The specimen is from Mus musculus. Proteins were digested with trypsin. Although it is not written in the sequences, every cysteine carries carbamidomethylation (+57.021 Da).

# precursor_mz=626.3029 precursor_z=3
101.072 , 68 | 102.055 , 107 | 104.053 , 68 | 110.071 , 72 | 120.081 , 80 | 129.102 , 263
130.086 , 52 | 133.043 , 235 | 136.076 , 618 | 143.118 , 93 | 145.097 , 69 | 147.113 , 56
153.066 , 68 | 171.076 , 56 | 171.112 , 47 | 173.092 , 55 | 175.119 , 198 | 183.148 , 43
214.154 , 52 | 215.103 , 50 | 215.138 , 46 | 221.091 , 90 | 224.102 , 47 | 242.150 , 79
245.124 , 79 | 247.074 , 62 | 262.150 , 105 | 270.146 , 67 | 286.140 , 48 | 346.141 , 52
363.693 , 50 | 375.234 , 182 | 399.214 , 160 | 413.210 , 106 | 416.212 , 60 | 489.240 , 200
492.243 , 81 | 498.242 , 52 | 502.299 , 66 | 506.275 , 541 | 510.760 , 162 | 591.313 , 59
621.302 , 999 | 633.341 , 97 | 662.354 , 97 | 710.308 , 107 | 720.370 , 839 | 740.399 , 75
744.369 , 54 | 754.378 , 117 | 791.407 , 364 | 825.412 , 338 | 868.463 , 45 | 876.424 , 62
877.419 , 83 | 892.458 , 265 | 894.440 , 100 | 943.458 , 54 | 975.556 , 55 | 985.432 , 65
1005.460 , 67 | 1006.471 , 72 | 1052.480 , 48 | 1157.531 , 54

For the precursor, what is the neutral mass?
1875.887 Da = 3 × (m/z − 1.00728).

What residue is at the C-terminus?
R (arginine).

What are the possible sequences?
1. YGIKEYACTAVDMISR (99%)

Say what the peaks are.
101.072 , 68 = none | 102.055 , 107 = E immonium | 104.053 , 68 = M immonium | 110.071 , 72 = none | 120.081 , 80 = none | 129.102 , 263 = none
130.086 , 52 = none | 133.043 , 235 = C(cam) immonium | 136.076 , 618 = Y immonium | 143.118 , 93 = internal GI-CO | 145.097 , 69 = internal TA-CO | 147.113 , 56 = none
153.066 , 68 = none | 171.076 , 56 = none | 171.112 , 47 = internal GI | 173.092 , 55 = internal TA | 175.119 , 198 = y1 | 183.148 , 43 = none
214.154 , 52 = none | 215.103 , 50 = internal VD | 215.138 , 46 = none | 221.091 , 90 = b2 | 224.102 , 47 = none | 242.150 , 79 = none
245.124 , 79 = y2-NH3 | 247.074 , 62 = internal DM | 262.150 , 105 = y2 | 270.146 , 67 = none | 286.140 , 48 = internal AVD | 346.141 , 52 = internal VDM
363.693 , 50 = none | 375.234 , 182 = y3 | 399.214 , 160 = none | 413.210 , 106 = b7²⁺ | 416.212 , 60 = none | 489.240 , 200 = none
492.243 , 81 = internal KEYA | 498.242 , 52 = none | 502.299 , 66 = none | 506.275 , 541 = y4 | 510.760 , 162 = none | 591.313 , 59 = b5
621.302 , 999 = y5 | 633.341 , 97 = none | 662.354 , 97 = none | 710.308 , 107 = none | 720.370 , 839 = y6 | 740.399 , 75 = none
744.369 , 54 = none | 754.378 , 117 = b6 | 791.407 , 364 = y7 | 825.412 , 338 = b7 | 868.463 , 45 = none | 876.424 , 62 = none
877.419 , 83 = none | 892.458 , 265 = y8 | 894.440 , 100 = none | 943.458 , 54 = none | 975.556 , 55 = none | 985.432 , 65 = none
1005.460 , 67 = none | 1006.471 , 72 = none | 1052.480 , 48 = y9 | 1157.531 , 54 = b10
Likely also present: SSIQITGALEDQMNQLK (3+, m/z 625.99): y1 147.113, b4 416.212, y4 502.299, y5 633.341, y7 876.424, y8 1005.460